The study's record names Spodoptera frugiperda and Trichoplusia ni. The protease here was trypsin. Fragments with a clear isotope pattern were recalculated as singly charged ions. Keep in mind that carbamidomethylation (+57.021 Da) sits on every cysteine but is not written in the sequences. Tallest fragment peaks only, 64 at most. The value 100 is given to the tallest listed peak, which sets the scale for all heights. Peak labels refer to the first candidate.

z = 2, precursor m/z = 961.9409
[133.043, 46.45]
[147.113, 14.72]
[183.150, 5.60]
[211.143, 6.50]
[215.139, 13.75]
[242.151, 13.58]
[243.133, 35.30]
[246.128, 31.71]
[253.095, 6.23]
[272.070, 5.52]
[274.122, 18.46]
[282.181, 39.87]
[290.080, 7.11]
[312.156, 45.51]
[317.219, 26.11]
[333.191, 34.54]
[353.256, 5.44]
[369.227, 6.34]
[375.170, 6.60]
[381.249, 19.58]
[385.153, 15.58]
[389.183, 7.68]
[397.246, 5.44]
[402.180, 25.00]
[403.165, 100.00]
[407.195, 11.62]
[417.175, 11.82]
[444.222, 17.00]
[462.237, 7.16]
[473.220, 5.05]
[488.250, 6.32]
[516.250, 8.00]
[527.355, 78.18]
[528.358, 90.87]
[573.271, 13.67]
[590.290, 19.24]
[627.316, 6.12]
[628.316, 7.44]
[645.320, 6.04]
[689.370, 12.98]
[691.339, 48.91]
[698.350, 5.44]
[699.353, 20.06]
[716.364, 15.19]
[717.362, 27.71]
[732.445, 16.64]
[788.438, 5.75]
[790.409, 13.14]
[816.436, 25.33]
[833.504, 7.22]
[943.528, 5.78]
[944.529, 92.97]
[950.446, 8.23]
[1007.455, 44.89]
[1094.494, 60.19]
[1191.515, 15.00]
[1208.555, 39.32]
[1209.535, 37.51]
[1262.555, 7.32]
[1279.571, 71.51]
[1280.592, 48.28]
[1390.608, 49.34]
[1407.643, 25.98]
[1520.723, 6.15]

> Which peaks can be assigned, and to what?
147.113: y1; 333.191: y2; 462.237: y3; 590.290: y4; 691.339: y5; 790.409: y6; 950.446: y7; 1007.455: y8; 1094.494: y9; 1208.555: y10; 1279.571: y11; 1407.643: y12; 1520.723: y13; 243.133: b2; 403.165: b3; 516.250: b4; 444.222: y3-H2O; 573.271: y4-NH3; 1191.515: y10-NH3; 1262.555: y11-NH3; 1390.608: y12-NH3; 385.153: b3-H2O; 215.139: a2; 375.170: a3; 488.250: a4; 242.151: internal LQ; 246.128: internal CL-CO; 272.070: internal EC-H2O; 274.122: internal CL; 290.080: internal EC; 402.180: internal CLQ; 473.220: internal CLQA; 133.043: C(cam) immonium

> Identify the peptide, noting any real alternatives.
1) LECLQANSGCVTQEWK, near certain, 99%

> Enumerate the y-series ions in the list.
y1, y2, y3, y4, y5, y6, y7, y8, y9, y10, y11, y12 and y13.

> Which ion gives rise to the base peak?
Assignment for m/z 403.165: b3, i.e. the first 3 residues (LEC), charge 1+.